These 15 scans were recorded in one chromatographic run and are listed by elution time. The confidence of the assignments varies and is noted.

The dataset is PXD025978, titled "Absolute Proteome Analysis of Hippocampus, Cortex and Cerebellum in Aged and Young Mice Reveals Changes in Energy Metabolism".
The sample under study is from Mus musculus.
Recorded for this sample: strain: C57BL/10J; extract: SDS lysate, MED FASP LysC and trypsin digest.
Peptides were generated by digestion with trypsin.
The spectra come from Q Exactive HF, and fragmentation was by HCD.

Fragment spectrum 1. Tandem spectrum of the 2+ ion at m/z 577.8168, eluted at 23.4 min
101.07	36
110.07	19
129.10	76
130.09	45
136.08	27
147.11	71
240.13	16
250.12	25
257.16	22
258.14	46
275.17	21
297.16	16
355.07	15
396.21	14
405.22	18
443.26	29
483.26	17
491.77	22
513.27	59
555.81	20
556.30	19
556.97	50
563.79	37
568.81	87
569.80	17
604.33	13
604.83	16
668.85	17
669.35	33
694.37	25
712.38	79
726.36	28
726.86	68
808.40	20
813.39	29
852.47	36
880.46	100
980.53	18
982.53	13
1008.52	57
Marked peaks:
147.11  y1
275.17  y2
443.26  y4
491.77  y10++
483.26  b5
712.38  b8
405.22  b9++
880.46  b10
1008.52  b11
129.10  y1-H2O
130.09  y1-NH3
257.16  y2-H2O
258.14  y2-NH3
513.27  y5-NH3
694.37  b8-H2O
396.21  b9-H2O++
852.47  a10
980.53  a11
568.81  p-H2O++
297.16  internal PAQ
101.07  Q immonium
Suggested sequence: ATPRGAASPAQK (very strong)

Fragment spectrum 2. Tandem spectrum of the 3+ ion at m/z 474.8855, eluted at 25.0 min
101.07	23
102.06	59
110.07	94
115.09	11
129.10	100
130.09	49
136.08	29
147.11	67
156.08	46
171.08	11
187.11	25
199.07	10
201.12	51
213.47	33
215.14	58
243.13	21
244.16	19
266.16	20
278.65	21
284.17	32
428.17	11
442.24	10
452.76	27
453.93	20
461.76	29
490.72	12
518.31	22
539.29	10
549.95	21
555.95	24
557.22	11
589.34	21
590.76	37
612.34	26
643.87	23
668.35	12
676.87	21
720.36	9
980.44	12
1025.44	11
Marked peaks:
156.08  y1
720.36  y6
980.44  y8
490.72  y8++
590.76  y10++
243.13  b2
215.14  a2
102.06  E immonium
110.07  H immonium
Suggested sequence: LEAEMEAARHEH (moderate)

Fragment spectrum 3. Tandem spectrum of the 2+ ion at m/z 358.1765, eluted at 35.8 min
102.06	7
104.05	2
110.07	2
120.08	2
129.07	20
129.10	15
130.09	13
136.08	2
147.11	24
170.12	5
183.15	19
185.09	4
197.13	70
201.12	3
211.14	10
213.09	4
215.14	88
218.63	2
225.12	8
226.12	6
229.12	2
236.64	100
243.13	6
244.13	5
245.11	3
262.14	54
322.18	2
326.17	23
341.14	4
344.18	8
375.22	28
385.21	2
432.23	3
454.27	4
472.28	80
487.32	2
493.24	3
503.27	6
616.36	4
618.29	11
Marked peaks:
147.11  y1
432.23  y4
503.27  y5
618.29  y6
213.09  b2
341.14  b4
129.10  y1-H2O
130.09  y1-NH3
185.09  a2
104.05  M immonium
Suggested sequence: PDAGPMK (strong)

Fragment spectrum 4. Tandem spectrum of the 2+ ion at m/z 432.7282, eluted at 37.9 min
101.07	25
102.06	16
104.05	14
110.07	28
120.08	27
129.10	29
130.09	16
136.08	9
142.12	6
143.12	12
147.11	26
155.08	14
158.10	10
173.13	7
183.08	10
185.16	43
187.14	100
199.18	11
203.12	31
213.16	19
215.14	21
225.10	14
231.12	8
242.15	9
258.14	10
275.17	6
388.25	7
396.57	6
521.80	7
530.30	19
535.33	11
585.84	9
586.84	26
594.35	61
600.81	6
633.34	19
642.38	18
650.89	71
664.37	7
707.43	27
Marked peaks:
147.11  y1
275.17  y2
388.25  y3
535.33  y4
664.37  y5
129.10  y1-H2O
130.09  y1-NH3
258.14  y2-NH3
183.08  b2-H2O
102.06  a1
101.07  Q immonium
120.08  F immonium
Suggested sequence: EAEFLQK (strong)

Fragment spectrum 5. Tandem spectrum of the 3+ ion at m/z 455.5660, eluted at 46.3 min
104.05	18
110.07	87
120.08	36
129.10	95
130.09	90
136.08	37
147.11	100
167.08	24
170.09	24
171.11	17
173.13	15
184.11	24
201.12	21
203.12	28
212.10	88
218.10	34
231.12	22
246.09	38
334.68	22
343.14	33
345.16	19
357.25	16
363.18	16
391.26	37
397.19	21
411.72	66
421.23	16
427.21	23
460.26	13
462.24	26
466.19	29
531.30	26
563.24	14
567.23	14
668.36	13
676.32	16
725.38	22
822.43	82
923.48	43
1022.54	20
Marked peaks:
147.11  y1
357.25  y3
460.26  y4
531.30  y5
668.36  y6
334.68  y6++
725.38  y7
822.43  y8
411.72  y8++
923.48  y9
462.24  y9++
1022.54  y10
212.10  b2
343.14  b3
129.10  y1-H2O
130.09  y1-NH3
184.11  a2
173.13  internal VT-CO
201.12  internal VT
203.12  internal MV-CO
218.10  internal NM-CO
231.12  internal MV
246.09  internal NM
345.16  internal NMV
466.19  internal PGHAC
563.24  internal PGHACP
104.05  M immonium
110.07  H immonium
Suggested sequence: PNMVTPGHACPIK (very strong)

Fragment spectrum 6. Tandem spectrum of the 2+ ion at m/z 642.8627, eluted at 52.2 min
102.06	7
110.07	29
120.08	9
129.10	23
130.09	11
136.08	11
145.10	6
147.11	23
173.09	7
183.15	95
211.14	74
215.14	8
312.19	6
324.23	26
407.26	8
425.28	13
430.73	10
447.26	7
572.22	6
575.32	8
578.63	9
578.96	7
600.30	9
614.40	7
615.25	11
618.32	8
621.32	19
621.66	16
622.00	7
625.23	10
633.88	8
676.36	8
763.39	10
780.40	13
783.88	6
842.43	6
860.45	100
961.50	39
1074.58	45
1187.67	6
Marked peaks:
147.11  y1
447.26  y5
575.32  y7
676.36  y8
763.39  y9
860.45  y10
430.73  y10++
961.50  y11
1074.58  y12
1187.67  y13
211.14  b2
324.23  b3
425.28  b4
129.10  y1-H2O
130.09  y1-NH3
842.43  y10-H2O
407.26  b4-H2O
183.15  a2
215.14  internal LT
312.19  internal LTP
Suggested sequence: PILTPSTGAGVGSK (very strong)

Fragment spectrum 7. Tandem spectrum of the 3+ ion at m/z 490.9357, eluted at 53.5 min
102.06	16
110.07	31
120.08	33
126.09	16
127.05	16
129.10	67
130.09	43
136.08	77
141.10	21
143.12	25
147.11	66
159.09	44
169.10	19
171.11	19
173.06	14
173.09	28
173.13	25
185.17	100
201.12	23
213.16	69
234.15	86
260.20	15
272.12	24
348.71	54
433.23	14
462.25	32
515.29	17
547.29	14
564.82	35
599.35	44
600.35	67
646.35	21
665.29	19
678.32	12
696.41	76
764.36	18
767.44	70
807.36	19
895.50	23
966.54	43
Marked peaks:
147.11  y1
234.15  y2
515.29  y9++
564.82  y10++
600.35  y11++
173.06  b2
272.12  b3
129.10  y1-H2O
130.09  y1-NH3
Suggested sequence: GDVAVIRINSPN(+0.98)SK (weak); or GDVAVIRIN(+0.98)SPNSK (very weak)

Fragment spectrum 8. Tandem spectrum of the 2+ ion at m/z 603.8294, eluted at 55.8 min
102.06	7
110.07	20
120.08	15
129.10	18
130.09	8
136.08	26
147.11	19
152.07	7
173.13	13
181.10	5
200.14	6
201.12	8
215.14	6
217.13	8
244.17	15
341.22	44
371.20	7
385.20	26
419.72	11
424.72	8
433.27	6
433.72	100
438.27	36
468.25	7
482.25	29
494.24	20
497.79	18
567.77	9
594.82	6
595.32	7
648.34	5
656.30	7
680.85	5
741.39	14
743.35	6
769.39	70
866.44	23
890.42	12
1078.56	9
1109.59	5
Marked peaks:
147.11  y1
244.17  y2
341.22  y3
438.27  y4
433.27  y8++
497.79  y9++
1109.59  y10
656.30  b6
769.39  b7
385.20  b7++
866.44  b8
433.72  b8++
482.25  b9++
129.10  y1-H2O
130.09  y1-NH3
424.72  b8-H2O++
741.39  a7
594.82  p-H2O++
595.32  p-NH3++
173.13  internal SL-CO
201.12  internal SL
102.06  E immonium
Suggested sequence: PDEARSLPPPK (very strong)

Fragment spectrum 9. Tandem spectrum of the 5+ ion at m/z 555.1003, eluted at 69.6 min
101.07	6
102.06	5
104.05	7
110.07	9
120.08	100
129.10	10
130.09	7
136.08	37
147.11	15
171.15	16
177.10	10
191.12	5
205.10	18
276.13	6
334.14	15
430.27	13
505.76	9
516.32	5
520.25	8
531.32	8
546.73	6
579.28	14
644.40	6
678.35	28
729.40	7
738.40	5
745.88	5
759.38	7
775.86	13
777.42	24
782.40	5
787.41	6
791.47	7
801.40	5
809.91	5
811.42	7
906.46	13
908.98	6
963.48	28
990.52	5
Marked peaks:
147.11  y1
430.27  y4
531.32  y5
644.40  y6
791.47  y7
908.98  b16++
990.52  b17++
129.10  y1-H2O
130.09  y1-NH3
738.40  y12-H2O++
171.15  a2
276.13  internal FQ
101.07  Q immonium
110.07  H immonium
120.08  F immonium
136.08  Y immonium
Suggested sequence: VVSVSRTPGHTRYFQTYFLTPSVK at M+1 (strong)

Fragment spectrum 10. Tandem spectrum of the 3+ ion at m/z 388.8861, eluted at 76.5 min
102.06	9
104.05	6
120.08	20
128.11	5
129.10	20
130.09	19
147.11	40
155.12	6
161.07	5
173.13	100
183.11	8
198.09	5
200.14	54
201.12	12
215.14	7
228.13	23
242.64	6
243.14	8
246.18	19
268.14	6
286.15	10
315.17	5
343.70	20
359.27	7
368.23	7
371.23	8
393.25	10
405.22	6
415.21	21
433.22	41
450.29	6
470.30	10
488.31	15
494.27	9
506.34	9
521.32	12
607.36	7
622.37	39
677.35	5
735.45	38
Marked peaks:
147.11  y1
246.18  y2
359.27  y3
488.31  y4
286.15  b2
433.22  b3
677.35  b5
129.10  y1-H2O
130.09  y1-NH3
470.30  y4-H2O
268.14  b2-H2O
415.21  b3-H2O
102.06  a1
405.22  a3
120.08  F immonium
Suggested sequence: ERFPFELVK (moderate); or ERFPFEIVK (very weak)

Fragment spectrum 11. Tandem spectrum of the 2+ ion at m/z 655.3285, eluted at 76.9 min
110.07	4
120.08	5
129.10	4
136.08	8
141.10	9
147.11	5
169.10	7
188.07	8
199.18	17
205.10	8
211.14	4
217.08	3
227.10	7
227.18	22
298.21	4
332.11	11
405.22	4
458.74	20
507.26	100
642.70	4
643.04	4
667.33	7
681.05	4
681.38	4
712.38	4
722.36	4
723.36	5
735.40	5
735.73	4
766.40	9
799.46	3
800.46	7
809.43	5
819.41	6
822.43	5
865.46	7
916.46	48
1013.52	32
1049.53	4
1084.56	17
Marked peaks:
147.11  y1
667.33  y7
766.40  y8
865.46  y9
217.08  b2
332.11  b3
129.10  y1-H2O
120.08  F immonium
Suggested sequence: SEDIVVGCGGFVK (strong)

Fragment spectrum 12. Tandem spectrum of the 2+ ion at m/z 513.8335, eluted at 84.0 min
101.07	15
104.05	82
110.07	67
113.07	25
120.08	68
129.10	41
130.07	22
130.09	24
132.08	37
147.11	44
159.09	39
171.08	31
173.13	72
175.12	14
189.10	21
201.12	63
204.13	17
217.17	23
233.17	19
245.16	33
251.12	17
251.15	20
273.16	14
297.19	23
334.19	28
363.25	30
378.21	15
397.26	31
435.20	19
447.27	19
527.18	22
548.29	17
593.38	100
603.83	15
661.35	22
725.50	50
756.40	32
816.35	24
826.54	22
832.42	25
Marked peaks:
147.11  y1
725.50  y7
363.25  y7++
826.54  y8
201.12  b2
129.10  y1-H2O
130.09  y1-NH3
173.13  a2
Suggested sequence: SLTPLILAAK (weak); or SLTPLIIAAK (very weak)

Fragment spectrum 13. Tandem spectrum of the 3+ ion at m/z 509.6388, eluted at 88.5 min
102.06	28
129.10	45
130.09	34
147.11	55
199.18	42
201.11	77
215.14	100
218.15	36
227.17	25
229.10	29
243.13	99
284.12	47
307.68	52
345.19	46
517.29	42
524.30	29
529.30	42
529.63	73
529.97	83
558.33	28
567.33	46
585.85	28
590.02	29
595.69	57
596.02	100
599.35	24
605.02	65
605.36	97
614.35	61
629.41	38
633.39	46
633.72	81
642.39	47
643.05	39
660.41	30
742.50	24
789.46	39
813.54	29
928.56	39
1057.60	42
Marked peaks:
147.11  y1
629.41  y5
742.50  y6
813.54  y7
928.56  y8
1057.60  y9
529.30  y9++
585.85  y10++
642.39  y11++
243.13  b2
129.10  y1-H2O
130.09  y1-NH3
215.14  a2
102.06  E immonium
Suggested sequence: IELLEDALVLRNK at M+1 (very strong)

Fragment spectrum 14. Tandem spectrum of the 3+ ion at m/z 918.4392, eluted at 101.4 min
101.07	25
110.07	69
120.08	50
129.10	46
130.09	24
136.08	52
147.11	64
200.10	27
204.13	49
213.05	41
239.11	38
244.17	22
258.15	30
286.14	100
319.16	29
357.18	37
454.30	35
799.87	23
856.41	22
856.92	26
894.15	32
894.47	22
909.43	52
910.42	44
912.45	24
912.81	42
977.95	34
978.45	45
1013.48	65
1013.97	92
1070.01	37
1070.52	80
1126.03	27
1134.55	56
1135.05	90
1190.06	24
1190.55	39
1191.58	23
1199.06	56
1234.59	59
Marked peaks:
147.11  y1
204.13  y2
319.16  y3
910.42  y8
799.87  y14++
856.41  y15++
977.95  y17++
1013.48  y18++
1070.01  y19++
1134.55  y20++
286.14  b3
357.18  b4
912.45  b9
129.10  y1-H2O
130.09  y1-NH3
1126.03  y20-NH3++
1190.06  y21-NH3++
258.15  a3
200.10  internal AQ
101.07  Q immonium
136.08  Y immonium
856.92  y15++ isotope
978.45  y17++ isotope
1013.97  y18++ isotope
1070.52  y19++ isotope
1135.05  y20++ isotope
Suggested sequence: DGLAQELANEIRTQSTDDEYALDGK at M+1 (strong)

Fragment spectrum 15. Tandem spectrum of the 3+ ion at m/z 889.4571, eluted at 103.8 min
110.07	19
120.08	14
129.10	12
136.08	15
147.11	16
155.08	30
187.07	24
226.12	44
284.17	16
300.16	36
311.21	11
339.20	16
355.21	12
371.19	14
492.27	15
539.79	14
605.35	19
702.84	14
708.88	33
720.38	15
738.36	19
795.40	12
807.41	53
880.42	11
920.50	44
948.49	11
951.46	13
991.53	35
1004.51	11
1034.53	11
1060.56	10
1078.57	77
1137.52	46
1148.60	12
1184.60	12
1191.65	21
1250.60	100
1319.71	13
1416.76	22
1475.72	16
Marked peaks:
147.11  y1
284.17  y2
355.21  y3
492.27  y4
605.35  y5
720.38  y6
807.41  y7
920.50  y8
991.53  y9
1078.57  y10
539.79  y10++
1191.65  y11
1319.71  y13
1416.76  y14
708.88  y14++
1148.60  y23++
187.07  b2
300.16  b3
371.19  b4
1137.52  b12
1250.60  b13
702.84  b15++
1475.72  b16
738.36  b16++
129.10  y1-H2O
1060.56  y10-H2O
155.08  internal PG
226.12  internal PGA
339.20  internal LPGA
110.07  H immonium
Suggested sequence: DALASAAGHLDDLPGALSALSDLHAHK (very strong)